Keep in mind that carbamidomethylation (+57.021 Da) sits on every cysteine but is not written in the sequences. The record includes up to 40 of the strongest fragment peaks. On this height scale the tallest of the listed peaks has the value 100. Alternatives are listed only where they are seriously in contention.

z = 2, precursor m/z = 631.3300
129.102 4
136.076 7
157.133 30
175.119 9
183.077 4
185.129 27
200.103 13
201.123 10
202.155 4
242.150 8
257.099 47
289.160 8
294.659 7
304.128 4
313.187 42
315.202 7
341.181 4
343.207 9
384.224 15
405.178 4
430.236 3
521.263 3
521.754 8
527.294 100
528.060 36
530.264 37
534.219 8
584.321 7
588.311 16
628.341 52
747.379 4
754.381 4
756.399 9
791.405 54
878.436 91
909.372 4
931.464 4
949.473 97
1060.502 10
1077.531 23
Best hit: [Carbamyl]-LRASYTPSPAR
ID confidence: very likely
PTMs: carbamylation on the N-terminus
Mass error: -9.5 ppm
Protein: Splicing factor ESS-2 homolog (ESS2, Q96DF8)
Species: Homo sapiens
Precursor neutral mass: 1260.645 Da
Peak annotations:
129.102 4 a(1)
136.076 7 immonium Y
157.133 30 unknown
175.119 9 y(1)
183.077 4 unknown
185.129 27 unknown
200.103 13 unknown
201.123 10 unknown
202.155 4 unknown
242.150 8 unknown
257.099 47 unknown
289.160 8 unknown
294.659 7 unknown
304.128 4 unknown
313.187 42 unknown
315.202 7 unknown
341.181 4 unknown
343.207 9 y(3)
384.224 15 unknown
405.178 4 unknown
430.236 3 y(4)
521.263 3 unknown
521.754 8 unknown
527.294 100 y(5)
528.060 36 unknown
530.264 37 unknown
534.219 8 unknown
584.321 7 unknown
588.311 16 unknown
628.341 52 y(6)
747.379 4 unknown
754.381 4 unknown
756.399 9 unknown
791.405 54 y(7)
878.436 91 y(8)
909.372 4 unknown
931.464 4 y(9)-H2O
949.473 97 y(9)
1060.502 10 unknown
1077.531 23 unknown

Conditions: Organism of origin: Homo sapiens. The fragments were produced by HCD.